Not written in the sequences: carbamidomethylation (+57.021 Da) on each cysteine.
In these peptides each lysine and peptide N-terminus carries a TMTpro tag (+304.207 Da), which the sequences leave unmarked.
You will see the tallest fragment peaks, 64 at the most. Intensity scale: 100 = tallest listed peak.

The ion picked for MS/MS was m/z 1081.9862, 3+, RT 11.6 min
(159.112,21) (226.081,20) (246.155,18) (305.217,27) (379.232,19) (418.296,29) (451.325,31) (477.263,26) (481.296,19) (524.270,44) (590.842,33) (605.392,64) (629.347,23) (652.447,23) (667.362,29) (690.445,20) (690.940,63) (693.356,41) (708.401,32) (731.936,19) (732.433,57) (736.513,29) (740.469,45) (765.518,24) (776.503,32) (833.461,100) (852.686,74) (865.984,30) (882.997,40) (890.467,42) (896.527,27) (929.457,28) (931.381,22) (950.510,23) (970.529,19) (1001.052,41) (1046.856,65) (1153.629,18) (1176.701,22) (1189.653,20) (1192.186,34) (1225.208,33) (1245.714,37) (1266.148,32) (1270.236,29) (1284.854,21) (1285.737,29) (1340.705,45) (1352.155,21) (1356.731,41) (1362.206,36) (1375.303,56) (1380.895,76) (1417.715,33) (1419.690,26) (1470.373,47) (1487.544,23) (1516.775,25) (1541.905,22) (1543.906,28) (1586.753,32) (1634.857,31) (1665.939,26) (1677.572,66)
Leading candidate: KAQDEGLLSDVVPFKVPGK (0.90)
Monoisotopic mass: 3242.9385 Da; Share of listed intensity explained: 27%; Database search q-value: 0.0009
Ions assigned:
- 246.155: y2-NH3++
- 451.325: y1
- 590.842: b5++
- 605.392: y3
- 690.940: y7++
- 732.433: b8++
- 740.469: y8++
- 833.461: b10++
- 882.997: b11++
- 1245.714: y18-NH3++
- 1380.895: y7
- 1665.939: b10

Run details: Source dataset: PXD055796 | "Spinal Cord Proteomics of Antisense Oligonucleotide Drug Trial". Sample from Homo sapiens. Recorded for this sample: run type: fraction series; material: spinal cord tissue; extract: high-pH reversed-phase peptide fraction; fraction: 25. The peptides result from digestion with trypsin. How were the spectra acquired? On Orbitrap Astral, using HCD.